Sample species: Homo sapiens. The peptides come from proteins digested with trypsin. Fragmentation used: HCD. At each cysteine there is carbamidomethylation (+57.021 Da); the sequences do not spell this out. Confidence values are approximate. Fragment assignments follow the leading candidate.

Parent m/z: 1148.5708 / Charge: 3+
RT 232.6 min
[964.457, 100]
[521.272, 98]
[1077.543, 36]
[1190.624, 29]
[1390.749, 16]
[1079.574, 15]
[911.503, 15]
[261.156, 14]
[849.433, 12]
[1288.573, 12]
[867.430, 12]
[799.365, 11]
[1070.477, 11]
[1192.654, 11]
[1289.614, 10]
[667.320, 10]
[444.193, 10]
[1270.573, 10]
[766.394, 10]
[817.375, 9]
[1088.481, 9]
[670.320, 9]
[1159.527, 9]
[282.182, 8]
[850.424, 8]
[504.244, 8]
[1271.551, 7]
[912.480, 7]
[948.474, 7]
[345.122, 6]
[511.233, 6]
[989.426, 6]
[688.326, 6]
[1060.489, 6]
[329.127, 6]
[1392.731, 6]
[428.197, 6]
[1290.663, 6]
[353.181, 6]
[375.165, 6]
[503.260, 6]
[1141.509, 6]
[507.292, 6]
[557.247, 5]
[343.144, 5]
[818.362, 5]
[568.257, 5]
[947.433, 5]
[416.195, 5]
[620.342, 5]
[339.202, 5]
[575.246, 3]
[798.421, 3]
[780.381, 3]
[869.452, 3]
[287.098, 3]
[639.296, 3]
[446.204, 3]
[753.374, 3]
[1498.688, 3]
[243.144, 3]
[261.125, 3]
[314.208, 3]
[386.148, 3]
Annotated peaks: [(261.16, "y2+ +NK"), (521.27, "y4+ +PY"), (620.34, "y5+ +V"), (780.38, "y6+ +C"), (964.46, "y8+ +PS"), (1077.54, "y9+ +L"), (1190.62, "y10+ +I"), (1390.75, "y12+ +TV"), (446.20, "b4+"), (575.25, "b5+ +E"), (688.33, "b6+ +L"), (817.38, "b7+ +E"), (989.43, "b9+ +GD"), (1088.48, "b10+ +V"), (1159.53, "b11+ +A"), (1288.57, "b12+ +E"), (243.14, "y2-H2O+"), (503.26, "y4-H2O+"), (504.24, "y4-NH3+"), (947.43, "y8-NH3+"), (428.20, "b4-H2O+"), (670.32, "b6-H2O+"), (799.37, "b7-H2O+"), (1070.48, "b10-H2O+"), (1141.51, "b11-H2O+"), (1270.57, "b12-H2O+"), (1060.49, "a10+"), (261.13, "int(PY)"), (282.18, "int(PLA)"), (314.21, "int(TVI)"), (329.13, "int(PAC)"), (339.20, "int(PLAG)"), (345.12, "int(PSC)"), (375.17, "int(PYN)"), (386.15, "int(GPAC)"), (444.19, "int(PSCV)"), (507.29, "int(PLAGPA)")]
Best hit: GTWTELEGDVAEPLAGPACVTVILPSCVPYNK
Confidence: very high, 99%
Competing matches: none found
Mods: only the fixed ones | Elemental formula: C153H239N37O49S2 | Calculated monoisotopic mass: 3442.6789 Da | Error: +3.4 ppm | Share of listed intensity explained: 72% | Bond coverage: 16 of 31 | Protein: Kelch-like protein 14 (KLHL14, Q9P2G3) | Position in protein: 597-628 | Species: Homo sapiens | Observed mass: 3442.691 Da